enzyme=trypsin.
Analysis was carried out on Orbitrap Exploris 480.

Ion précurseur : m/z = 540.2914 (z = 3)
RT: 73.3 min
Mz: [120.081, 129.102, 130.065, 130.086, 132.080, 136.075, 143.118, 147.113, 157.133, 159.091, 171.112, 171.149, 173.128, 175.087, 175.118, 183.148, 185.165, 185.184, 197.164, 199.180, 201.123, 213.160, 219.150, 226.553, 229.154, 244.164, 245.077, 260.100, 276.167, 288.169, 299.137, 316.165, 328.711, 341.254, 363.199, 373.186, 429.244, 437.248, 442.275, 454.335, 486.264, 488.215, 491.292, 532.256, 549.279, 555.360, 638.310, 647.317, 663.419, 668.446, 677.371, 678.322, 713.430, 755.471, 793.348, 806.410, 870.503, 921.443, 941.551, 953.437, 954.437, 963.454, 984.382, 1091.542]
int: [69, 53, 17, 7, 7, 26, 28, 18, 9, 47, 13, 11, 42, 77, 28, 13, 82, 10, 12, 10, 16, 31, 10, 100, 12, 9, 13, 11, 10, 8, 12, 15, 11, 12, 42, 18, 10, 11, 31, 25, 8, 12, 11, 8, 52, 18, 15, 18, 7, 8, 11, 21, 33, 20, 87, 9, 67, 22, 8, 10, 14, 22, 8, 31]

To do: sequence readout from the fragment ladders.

Precursor m/z 540.2914, charge 3+, neutral mass 1617.852 Da.

y fragments, read from the C-terminus, starting with one water and one proton (19.018):
y1 175.118: +156.100 = R
y2 276.167: +101.049 = T
y3 363.199: +87.032 = S
y4 549.279: +186.080 = W
y5 678.322: +129.043 = E
y6 793.348: +115.026 = D
y8 963.454: +170.106 = perhaps A + V, or G + L/I (order unknown)
Taking the last y ion from MH+ leaves 655.41 = unidentified residues

Start at 1.007 (a proton) and follow the b series from the N-terminus:
b 341.254: +340.247 = unidentified residues
b 454.335: +113.081 = L/I
b 713.430: +259.095 = perhaps C(+57.02) + V, or M + Q (order unknown)
b 941.551: +228.121 = perhaps D + L/I, or E + V (order unknown)

The complement of y 963.454 lies 202.08 from b 454.335: perhaps A + M, or D + S, or T + T (order unknown)
The complement of y 963.454 lies 57.02 from b 713.430: G
The complement of y 793.348 lies 113.09 from b 713.430: L/I

So far the sequence reads {340.247}L{202.08}GLDEWSTR, with masses in place of the unread parts. L stands for leucine or isoleucine, which have the same mass.

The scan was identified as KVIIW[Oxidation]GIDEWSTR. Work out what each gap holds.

KVI accounts for the 340.247 gap (calc. 340.247).
W[Oxidation] accounts for the 202.08 gap (calc. 202.074).
Peptide mass: 1617.851 Da (calculated).

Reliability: fairly confident, 90%
Labelled peaks:
| m/z | ion |
|---|---|
| 793.35 | y6 |
| 549.28 | y4 |
| 159.09 | imm W |
| 363.20 | y3 |
| 713.43 | b6 |
| 175.12 | y1 |
| 454.34 | b4 |
| 963.45 | y8 |
| 678.32 | y5 |
| 373.19 | internal-IW[Oxidation]G |
| 341.25 | b3 |
| 488.22 | internal-W[Oxidation]GID |
| 328.71 | b5++ |
| 276.17 | y2 |
| 941.55 | b8 |
| 532.26 | y4-NH3 |